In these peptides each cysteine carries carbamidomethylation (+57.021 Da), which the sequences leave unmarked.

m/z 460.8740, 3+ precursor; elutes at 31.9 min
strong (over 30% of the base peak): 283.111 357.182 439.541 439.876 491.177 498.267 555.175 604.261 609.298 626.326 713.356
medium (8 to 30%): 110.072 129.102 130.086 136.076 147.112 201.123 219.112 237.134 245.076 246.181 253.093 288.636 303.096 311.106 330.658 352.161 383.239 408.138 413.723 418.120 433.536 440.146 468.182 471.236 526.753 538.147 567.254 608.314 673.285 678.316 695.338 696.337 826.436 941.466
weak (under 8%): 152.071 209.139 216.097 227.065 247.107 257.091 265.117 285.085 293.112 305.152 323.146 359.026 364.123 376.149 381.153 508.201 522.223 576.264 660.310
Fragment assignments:
| m/z | ion |
|---|---|
| 147.112 | y1 |
| 246.181 | y2 |
| 383.239 | y3 |
| 498.267 | y4 |
| 626.326 | y5 |
| 713.356 | y6 |
| 357.182 | y6++ |
| 826.436 | y7 |
| 413.723 | y7++ |
| 941.466 | y8 |
| 471.236 | y8++ |
| 311.106 | b2 |
| 440.146 | b3 |
| 555.175 | b4 |
| 129.102 | y1-H2O |
| 130.086 | y1-NH3 |
| 608.314 | y5-H2O |
| 609.298 | y5-NH3 |
| 305.152 | y5-NH3++ |
| 695.338 | y6-H2O |
| 696.337 | y6-NH3 |
| 526.753 | y9-H2O++ |
| 247.107 | b2-CH4SO |
| 376.149 | b3-CH4SO |
| 491.177 | b4-CH4SO |
| 604.261 | b5-CH4SO |
| 283.111 | a2 |
| 439.541 | parent-CH4SO+++ |
| 201.123 | int IS |
| 209.139 | int HV-CO |
| 216.097 | int SQ |
| 227.065 | int ED-H2O |
| 237.134 | int HV |
| 245.076 | int ED |
| 253.093 | int DH |
| 265.117 | int YE-CO |
| 293.112 | int YE |
| 352.161 | int DHV |
| 381.153 | int QDH |
| 408.138 | int YED |
| 468.182 | int SQDH |
| 110.072 | H immonium |
| 136.076 | Y immonium |
| 439.876 | parent-CH4SO+++ isotope |
What it could be:
- M(+15.99)YEDISQDHVK [secure]
Chemical formula: C58H89N15O22S
Calculated monoisotopic mass: 1379.6027 Da
Backbone bonds with an ion: 9 of 10
Neutral mass: 1379.600 Da

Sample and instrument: This sample is of Homo sapiens origin. The fragments were produced by HCD.